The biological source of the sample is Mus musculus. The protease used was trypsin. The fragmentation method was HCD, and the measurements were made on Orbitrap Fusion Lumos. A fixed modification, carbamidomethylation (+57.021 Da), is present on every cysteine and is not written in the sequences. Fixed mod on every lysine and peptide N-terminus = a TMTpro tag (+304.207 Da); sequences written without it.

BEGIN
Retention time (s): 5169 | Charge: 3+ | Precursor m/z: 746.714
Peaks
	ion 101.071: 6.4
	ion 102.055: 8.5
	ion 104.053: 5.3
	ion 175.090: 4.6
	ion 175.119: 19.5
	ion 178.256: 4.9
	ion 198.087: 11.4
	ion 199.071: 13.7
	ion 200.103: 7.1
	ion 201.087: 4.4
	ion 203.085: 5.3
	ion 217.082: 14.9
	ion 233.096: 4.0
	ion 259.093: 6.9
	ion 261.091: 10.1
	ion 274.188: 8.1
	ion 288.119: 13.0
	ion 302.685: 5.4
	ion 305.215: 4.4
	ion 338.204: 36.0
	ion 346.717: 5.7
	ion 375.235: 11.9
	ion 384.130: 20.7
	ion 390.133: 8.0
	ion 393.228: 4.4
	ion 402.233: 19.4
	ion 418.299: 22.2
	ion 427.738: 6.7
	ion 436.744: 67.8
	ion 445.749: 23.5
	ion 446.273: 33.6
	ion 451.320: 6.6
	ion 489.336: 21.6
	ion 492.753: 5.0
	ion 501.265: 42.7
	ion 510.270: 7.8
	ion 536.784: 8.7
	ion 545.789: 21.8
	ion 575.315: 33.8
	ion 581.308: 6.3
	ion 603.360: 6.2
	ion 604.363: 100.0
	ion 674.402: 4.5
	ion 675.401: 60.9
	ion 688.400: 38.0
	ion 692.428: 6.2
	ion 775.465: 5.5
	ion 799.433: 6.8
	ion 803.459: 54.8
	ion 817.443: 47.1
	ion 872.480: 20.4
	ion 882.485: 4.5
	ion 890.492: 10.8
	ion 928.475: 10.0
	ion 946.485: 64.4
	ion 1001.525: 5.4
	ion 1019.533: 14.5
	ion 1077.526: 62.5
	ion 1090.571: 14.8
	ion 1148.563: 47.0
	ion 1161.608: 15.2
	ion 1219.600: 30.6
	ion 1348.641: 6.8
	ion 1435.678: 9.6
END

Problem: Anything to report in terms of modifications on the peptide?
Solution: None.

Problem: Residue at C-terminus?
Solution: That is arginine (R).

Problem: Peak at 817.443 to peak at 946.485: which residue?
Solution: Here the gap is 129.042, a match for glutamate (E) with its residue mass of 129.043.

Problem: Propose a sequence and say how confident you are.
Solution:
1. LADAQSEAAMEEIEATVR, 0.99

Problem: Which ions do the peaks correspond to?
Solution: 101.071 immonium Q, 102.055 immonium E, 104.053 immonium M, 175.090 AM-CO internal, 175.119 y1, 199.071 SE-H2O internal, 200.103 AQ internal, 201.087 EA internal, 203.085 AM internal, 217.082 SE internal, 233.096 ME-CO internal, 259.093 EE internal, 261.091 ME internal, 274.188 y2, 288.119 SEA internal, 305.215 whole tag, 375.235 y3, 390.133 MEE internal, 418.299 b1, 446.273 y4, 489.336 b2, 575.315 y5, 604.363 b3, 675.401 b4, 688.400 y6, 775.465 a5, 799.433 y7-H2O, 803.459 b5, 817.443 y7, 872.480 b6-H2O, 890.492 b6, 928.475 y8-H2O, 946.485 y8, 1001.525 b7-H2O, 1019.533 b7, 1077.526 y9, 1090.571 b8, 1148.563 y10, 1161.608 b9, 1219.600 y11, 1348.641 y12, 1435.678 y13

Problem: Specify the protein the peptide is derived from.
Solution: Iron-sulfur cluster co-chaperone protein HscB (Hscb, Q8K3A0), residues 171 to 188.

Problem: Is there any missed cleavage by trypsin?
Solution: None present.

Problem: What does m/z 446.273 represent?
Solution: Ion: y4. m/z: 446.273. Corresponds to the last 4 residues (ATVR), charge 1+.

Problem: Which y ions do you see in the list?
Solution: y1, y2, y3, y4, y5, y6, y7, y8, y9, y10, y11, y12 and y13.